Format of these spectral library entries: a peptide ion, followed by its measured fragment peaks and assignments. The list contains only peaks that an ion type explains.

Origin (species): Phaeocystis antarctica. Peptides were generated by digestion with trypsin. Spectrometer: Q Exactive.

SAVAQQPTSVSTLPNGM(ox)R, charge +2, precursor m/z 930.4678
131.08 2 a2+
159.08 17 b2+
171.11 5 internal AV
175.12 6 y1+
200.10 21 internal AQ
240.13 4 b3-H2O+
257.12 12 internal QQ
258.14 40 b3+
299.17 12 internal VAQ
301.19 3 a4+
311.17 4 b4-H2O+
328.16 7 internal AQQ
329.18 26 b4+
427.23 3 internal VAQQ
439.23 4 b5-H2O+
440.22 5 b5-NH3+
457.24 17 b5+
526.27 30 y5-CH4SO+
568.28 4 b6-NH3+
585.30 15 b6+
590.27 55 y5+
804.40 5 y7+
891.43 27 y8+
921.95 5 prec-NH3++
990.50 6 y9+
1013.54 4 y10-CH4SO+
1211.64 100 y12-CH4SO+
1275.64 79 y12+
1339.69 17 y13-CH4SO+
1403.70 11 y13+
Probability: 98%